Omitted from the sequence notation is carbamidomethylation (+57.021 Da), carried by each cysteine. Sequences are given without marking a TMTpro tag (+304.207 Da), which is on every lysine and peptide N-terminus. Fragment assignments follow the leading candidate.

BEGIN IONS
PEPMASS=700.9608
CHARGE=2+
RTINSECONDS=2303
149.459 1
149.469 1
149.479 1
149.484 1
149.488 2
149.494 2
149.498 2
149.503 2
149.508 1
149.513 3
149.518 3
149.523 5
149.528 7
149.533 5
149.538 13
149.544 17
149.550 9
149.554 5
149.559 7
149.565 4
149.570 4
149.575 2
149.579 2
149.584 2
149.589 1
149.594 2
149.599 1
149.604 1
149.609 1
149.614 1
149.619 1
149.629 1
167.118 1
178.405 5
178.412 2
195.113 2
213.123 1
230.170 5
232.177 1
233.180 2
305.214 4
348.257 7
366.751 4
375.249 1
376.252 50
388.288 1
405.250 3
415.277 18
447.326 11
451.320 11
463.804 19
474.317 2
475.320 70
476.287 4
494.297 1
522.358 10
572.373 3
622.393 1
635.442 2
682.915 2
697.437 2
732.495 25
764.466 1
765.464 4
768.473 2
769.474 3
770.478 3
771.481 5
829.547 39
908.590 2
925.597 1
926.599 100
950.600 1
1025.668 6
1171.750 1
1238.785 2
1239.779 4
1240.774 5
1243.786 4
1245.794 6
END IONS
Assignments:
- y1 +K, 451.32
- y2 +A, 522.36
- y3 +L, 635.44
- y4 +P, 732.50
- y4 2+, 366.75
- y5 +P, 829.55
- y5 2+, 415.28
- y6 +P, 926.60
- y6 2+, 463.80
- y7 +V, 1025.67
- b1 +A, 376.25
- b2 +V, 475.32
- b3 +P, 572.37
- b7, 950.60
- a1, 348.26
- a2, 447.33
- internal PP-CO, 167.12
- internal PP, 195.11
- internal PPPL, 405.25
- internal PPPLA, 476.29
- intact tag, 305.21
ID: AVPPPLAK [0.99]
PTMs: only the fixed ones | Chemical formula: C54[13C]14H115N11[15N]4O15 | Calculated mass: 1399.9048 Da | Error: +1.6 ppm | Bonds covered: 7 of 7 | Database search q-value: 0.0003 | Source protein: DNA (cytosine-5)-methyltransferase 1 (DNMT1, P26358) | Position in protein: 1579-1586 | Taxon: Homo sapiens | Measured neutral mass: 1399.907 Da | Peptide ends: one end was not made by the enzyme | Stretches of unproven order: none

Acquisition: The sample was sourced from Homo sapiens. The sample: strain: HCT116; material: cell lysate; extract: soluble fraction after 48-58 °C heat gradient; multiplexed treatments: water control, O-acetyl-ADP-ribose, ADP-ribose, nicotinamide, NAD, AMP (1 mM each). Enzymatic digestion was performed using trypsin. Data were collected with HCD fragmentation on Orbitrap Fusion Lumos.